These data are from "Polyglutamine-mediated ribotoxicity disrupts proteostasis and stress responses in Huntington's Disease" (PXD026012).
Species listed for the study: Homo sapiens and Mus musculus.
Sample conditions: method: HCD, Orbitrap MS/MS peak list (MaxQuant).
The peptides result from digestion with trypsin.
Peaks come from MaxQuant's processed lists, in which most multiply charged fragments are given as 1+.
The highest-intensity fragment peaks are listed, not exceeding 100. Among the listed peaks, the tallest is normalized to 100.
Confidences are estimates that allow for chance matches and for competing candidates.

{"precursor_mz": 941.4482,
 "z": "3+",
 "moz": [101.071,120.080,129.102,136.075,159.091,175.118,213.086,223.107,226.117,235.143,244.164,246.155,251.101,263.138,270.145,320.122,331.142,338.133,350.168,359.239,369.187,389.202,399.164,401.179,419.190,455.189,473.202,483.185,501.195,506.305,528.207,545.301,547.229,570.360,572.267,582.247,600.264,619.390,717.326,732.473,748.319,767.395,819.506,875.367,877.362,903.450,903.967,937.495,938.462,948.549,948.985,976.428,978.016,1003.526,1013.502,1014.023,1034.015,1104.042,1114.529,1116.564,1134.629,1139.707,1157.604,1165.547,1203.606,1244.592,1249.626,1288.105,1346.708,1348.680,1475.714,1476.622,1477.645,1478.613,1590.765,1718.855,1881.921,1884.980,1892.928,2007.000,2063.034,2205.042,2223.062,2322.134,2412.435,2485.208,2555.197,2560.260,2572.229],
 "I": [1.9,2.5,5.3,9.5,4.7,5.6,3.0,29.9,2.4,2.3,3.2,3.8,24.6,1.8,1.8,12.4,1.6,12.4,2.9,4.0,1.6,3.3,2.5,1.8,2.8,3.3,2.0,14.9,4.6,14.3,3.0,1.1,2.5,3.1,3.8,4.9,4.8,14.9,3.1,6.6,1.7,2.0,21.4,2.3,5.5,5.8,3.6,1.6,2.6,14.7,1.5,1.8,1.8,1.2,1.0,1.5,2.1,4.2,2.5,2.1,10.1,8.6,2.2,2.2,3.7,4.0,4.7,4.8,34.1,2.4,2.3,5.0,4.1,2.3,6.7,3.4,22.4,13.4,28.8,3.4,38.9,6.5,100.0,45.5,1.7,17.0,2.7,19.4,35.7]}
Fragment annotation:
m/z 175.12: y1 +R
m/z 246.16: y2 +A
m/z 359.24: y3 +L
m/z 506.31: y4 +F
m/z 619.39: y5 +I
m/z 732.47: y6 +L
m/z 819.51: y7 +S
m/z 948.55: y8 +E
m/z 1134.63: y9 +W
m/z 1346.71: y11 +PD
m/z 1590.77: y13 +DE
m/z 1718.86: y14 +K
m/z 903.45: y15++ +S
m/z 1892.93: y16 +S
m/z 2063.03: y18 +GI
m/z 2223.06: y19 +C(cam)
m/z 2322.13: y20 +V
m/z 2485.21: y21 +Y
m/z 2572.23: y22 +S
m/z 251.10: b2 +SY
m/z 338.13: b3 +S
m/z 501.20: b4 +Y
m/z 600.26: b5 +V
m/z 1476.62: b13
m/z 938.46: y16-NH3++
m/z 2205.04: y19-H2O
m/z 2555.20: y22-NH3
m/z 320.12: b3-H2O
m/z 483.19: b4-H2O
m/z 582.25: b5-H2O
m/z 223.11: a2
m/z 473.20: a4
m/z 572.27: a5
m/z 213.09: internal-PD
m/z 235.14: internal-YV-CO
m/z 263.14: internal-YV
m/z 331.14: internal-C(cam)GI
m/z 350.17: internal-SYV
m/z 399.16: internal-PDW
m/z 528.21: internal-EPDW
m/z 120.08: immonium F
m/z 136.08: immonium Y
m/z 159.09: immonium W
Matches:
  SYSYVC(cam)GISSKDEPDWESLIFLAR: 0.99
PTMs: carbamidomethylation on C6
Precursor error: -1.5 ppm
Residues the ladder does not order: S1-Y2, G7-I8, D12-E13, P14-D15